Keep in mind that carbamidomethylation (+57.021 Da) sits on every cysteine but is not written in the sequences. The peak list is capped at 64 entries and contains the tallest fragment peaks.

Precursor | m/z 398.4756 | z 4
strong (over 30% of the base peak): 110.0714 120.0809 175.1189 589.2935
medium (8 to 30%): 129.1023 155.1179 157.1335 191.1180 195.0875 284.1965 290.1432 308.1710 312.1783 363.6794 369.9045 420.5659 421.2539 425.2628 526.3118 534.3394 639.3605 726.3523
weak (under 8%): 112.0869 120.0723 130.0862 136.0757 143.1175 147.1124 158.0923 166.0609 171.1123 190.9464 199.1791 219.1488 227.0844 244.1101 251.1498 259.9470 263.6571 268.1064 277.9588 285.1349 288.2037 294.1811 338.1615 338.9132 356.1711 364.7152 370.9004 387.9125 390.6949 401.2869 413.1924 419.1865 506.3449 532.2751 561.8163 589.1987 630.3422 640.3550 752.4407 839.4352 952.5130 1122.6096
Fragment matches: [(175.1189, "y1 +R"), (290.1432, "y2 +D"), (419.1865, "y3 +E"), (532.2751, "y4 +L"), (589.2935, "y5 +G"), (726.3523, "y6 +H"), (363.6794, "y6 2+"), (839.4352, "y7 +L"), (952.5130, "y8 +L"), (561.8163, "y10 2+ +GI"), (630.3422, "y11 2+ +H"), (420.5659, "y11 3+"), (639.3605, "b6"), (752.4407, "b7 +L"), (158.0923, "y1-NH3"), (157.1335, "a2"), (143.1175, "internal GI-CO"), (171.1123, "internal GI"), (195.0875, "internal HG"), (251.1498, "internal LH"), (284.1965, "internal GIL"), (285.1349, "internal FH"), (308.1710, "internal HGI"), (356.1711, "internal AFH"), (413.1924, "internal AFHG"), (421.2539, "internal HGIL"), (110.0714, "H immonium"), (112.0869, "R-NH3 immonium"), (120.0809, "F immonium")]
Ranking:
1. LAFHGILLHGLEDR: 99%
PTMs: none; Calculated mass: 1589.8678 Da; Matched intensity: 70%; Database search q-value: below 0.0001; Observed mass: 1589.873 Da; Stretches of unproven order: L1-F3, G5-I6

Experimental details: The sample under study is from Homo sapiens. Experimental condition: strain: VCaP; material: prostate cancer cell line. The enzyme used for digestion was trypsin. MS2 spectra: HCD, acquired on Q Exactive Plus.